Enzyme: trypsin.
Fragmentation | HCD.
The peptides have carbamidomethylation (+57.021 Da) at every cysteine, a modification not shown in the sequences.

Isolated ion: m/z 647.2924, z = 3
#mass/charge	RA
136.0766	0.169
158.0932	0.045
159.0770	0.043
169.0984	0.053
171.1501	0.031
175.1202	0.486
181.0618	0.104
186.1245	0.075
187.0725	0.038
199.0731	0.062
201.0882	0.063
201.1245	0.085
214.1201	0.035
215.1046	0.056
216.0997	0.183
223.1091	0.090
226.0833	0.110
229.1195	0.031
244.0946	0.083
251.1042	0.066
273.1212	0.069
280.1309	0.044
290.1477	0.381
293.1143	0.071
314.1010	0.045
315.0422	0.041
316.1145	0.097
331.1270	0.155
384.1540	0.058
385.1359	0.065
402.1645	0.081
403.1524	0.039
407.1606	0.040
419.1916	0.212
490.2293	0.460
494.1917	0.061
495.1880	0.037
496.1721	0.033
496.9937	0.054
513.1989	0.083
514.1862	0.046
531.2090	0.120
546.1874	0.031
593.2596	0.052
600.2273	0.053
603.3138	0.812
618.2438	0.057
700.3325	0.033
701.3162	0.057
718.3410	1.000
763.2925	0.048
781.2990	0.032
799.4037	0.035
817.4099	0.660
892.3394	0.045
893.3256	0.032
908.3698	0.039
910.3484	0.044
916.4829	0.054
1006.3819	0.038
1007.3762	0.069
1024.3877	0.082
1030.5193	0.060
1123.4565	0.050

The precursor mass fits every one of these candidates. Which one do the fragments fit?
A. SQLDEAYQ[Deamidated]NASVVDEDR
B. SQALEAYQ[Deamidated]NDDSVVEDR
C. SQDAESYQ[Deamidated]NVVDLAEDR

Choice C (SQDAESYQ[Deamidated]NVVDLAEDR). Matched b and y ion counts: 4 for A, 4 for B and 18 for C.

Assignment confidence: 0.99
Fragment ions: y(1) 175.1202, y(2) 290.1477, y(3) 419.1916, y(4) 490.2293, y(5) 603.3138, y(6) 718.3410, y(7) 817.4099, y(8) 916.4829, y(9) 1030.5193, b(2) 216.0997, b(3) 331.1270, b(4) 402.1645, b(5) 531.2090, b(6) 618.2438, b(7) 781.2990, b(8) 910.3484, b(9) 1024.3877, b(10) 1123.4565, y(1)-17 158.0932, y(2)-17 273.1212, y(6)-18 700.3325, y(6)-17 701.3162, y(7)-18 799.4037, b(2)-17 199.0731, b(3)-17 314.1010, b(4)-18 384.1540, b(4)-17 385.1359, b(5)-18 513.1989, b(5)-17 514.1862, b(6)-18 600.2273, b(7)-18 763.2925, b(8)-18 892.3394, b(8)-17 893.3256, b(9)-18 1006.3819, DA-28 internal 159.0770, NV-28 internal 186.1245, DA internal 187.0725, AE internal 201.0882, DL-28 internal 201.1245, NV internal 214.1201, VD internal 215.1046, SY-28 internal 223.1091, DL internal 229.1195, QD internal 244.0946, SY internal 251.1042, YQ[Deamidated] internal 293.1143, DAE internal 316.1145, YQ[Deamidated]N internal 407.1606, SYQ[Deamidated]N internal 494.1917, imm(Y) 136.0766